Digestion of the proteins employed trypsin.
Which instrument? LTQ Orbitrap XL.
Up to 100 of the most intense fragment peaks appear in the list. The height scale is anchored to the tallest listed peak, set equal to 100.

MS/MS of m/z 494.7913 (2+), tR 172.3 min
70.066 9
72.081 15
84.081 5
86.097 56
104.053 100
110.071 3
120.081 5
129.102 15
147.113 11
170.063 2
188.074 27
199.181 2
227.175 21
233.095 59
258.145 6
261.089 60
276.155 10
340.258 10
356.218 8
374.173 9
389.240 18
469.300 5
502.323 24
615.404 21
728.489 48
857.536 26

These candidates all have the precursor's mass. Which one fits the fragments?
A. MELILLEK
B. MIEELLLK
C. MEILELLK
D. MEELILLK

A
The b and y ion matches total 9 for A, 4 for B, 7 for C and 4 for D.

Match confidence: confident
Fragment ions: imm. K-NH3 at 84.08 | imm. L/I at 86.10 | imm. M at 104.05 | y(1)-H2O at 129.10 | y(1) at 147.11 | int. LI-CO at 199.18 | int. LI at 227.18 | a(2) at 233.10 | y(2)-H2O at 258.15 | b(2) at 261.09 | y(2) at 276.16 | int. LIL at 340.26 | int. ELI at 356.22 | b(3) at 374.17 | y(3) at 389.24 | int. ELIL at 469.30 | y(4) at 502.32 | y(5) at 615.40 | y(6) at 728.49 | y(7) at 857.54